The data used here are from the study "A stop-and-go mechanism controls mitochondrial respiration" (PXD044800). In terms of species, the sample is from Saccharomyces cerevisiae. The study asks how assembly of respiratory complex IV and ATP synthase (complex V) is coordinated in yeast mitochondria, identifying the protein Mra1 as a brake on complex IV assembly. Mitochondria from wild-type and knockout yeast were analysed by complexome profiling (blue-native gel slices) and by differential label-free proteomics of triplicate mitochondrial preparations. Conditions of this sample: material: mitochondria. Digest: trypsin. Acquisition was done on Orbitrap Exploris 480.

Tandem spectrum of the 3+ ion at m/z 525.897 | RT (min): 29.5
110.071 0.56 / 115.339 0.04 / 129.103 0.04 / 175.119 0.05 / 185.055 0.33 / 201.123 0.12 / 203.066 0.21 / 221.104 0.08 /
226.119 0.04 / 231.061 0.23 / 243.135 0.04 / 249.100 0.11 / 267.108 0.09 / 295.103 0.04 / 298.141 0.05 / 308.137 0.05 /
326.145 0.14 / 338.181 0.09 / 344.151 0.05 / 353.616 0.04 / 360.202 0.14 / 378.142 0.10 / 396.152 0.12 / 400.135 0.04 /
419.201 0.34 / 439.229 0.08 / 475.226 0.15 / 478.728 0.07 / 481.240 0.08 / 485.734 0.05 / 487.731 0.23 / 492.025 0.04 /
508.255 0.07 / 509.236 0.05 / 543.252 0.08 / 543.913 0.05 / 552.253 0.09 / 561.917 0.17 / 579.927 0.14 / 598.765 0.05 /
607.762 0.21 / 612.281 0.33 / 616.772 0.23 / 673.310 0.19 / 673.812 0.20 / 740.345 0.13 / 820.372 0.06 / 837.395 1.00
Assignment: DDLEEHPQHDNAR, very strong
Elemental formula: C63H94N22O26
Bond coverage: 10 of 12
Peptide ends: one end was not made by the enzyme
Order not fixed by the main ion series: N11-A12
Interpreted peaks: imm(H) 110.071 | y1 175.119 | a2 203.066 | int. PQ 226.119 | b2 231.061 | int. LE 243.135 | int. EH-H2O 249.100 | int. EH 267.108 | y3 360.202 | int. EEH-H2O 378.142 | int. EEH 396.152 | y7++ 419.201 | y4 475.226 | y8-H2O++ 478.728 | y8++ 487.731 | int. LEEH 509.236 | y9-H2O++ 543.252 | y9++ 552.253 | y10-H2O++ 607.762 | y5 612.281 | y10++ 616.772 | y11++ 673.310 | y11++ isotope 673.812 | y6 740.345 | y7-NH3 820.372 | y7 837.395